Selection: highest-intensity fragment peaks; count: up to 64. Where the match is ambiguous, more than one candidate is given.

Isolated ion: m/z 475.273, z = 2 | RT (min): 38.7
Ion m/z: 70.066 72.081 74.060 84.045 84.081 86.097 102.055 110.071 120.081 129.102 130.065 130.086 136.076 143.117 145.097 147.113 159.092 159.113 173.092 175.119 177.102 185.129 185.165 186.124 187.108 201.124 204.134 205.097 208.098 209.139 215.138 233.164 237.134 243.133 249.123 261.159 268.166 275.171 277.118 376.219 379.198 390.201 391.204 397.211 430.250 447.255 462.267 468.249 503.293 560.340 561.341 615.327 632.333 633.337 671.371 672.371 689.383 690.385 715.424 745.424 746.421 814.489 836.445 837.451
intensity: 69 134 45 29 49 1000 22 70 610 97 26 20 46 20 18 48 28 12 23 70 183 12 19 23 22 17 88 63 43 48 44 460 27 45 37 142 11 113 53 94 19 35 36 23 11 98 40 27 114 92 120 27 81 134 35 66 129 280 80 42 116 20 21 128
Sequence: LFELATAGK
P(correct): 0.99
PTMs: none; Molecular formula: C44H72N10O13; Calculated monoisotopic mass: 948.5280 Da; Share of listed intensity explained: 61%; Protein match: Dihydrodipicolinate synthetase (RAM_16450, A0A9R0NW70); Residues: 225-233; Species: Amycolatopsis mediterranei; Precursor neutral mass: 948.531 Da; Residues the ladder does not order: none
Identified fragments: 74.060 = immonium T | 84.045 = immonium E-H2O | 84.081 = immonium K-NH3 | 86.097 = immonium L/I | 102.055 = immonium E | 120.081 = immonium F | 129.102 = y_1-H2O | 130.086 = y_1-NH3 | 145.097 = internal AT-CO | 147.113 = y_1 | 173.092 = internal AT | 185.129 = internal LA | 186.124 = y_2-H2O | 187.108 = y_2-NH3 | 204.134 = y_2 | 215.138 = internal EL-CO | 233.164 = a_2 | 243.133 = internal EL | 249.123 = internal FE-CO | 261.159 = b_2 | 275.171 = y_3 | 277.118 = internal FE | 376.219 = y_4 | 390.201 = b_3 | 447.255 = y_5 | 560.340 = y_6 | 671.371 = y_7-H2O | 689.383 = y_7 | 836.445 = y_8

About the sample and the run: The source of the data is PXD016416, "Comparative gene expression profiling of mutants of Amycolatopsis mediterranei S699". The origin of the sample is Amycolatopsis mediterranei S699. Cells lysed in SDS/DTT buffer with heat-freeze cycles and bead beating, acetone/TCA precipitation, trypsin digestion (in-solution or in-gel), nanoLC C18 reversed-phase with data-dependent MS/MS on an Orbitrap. Conditions of this sample: material: cells. The protease here was trypsin. Source instrument: Q Exactive.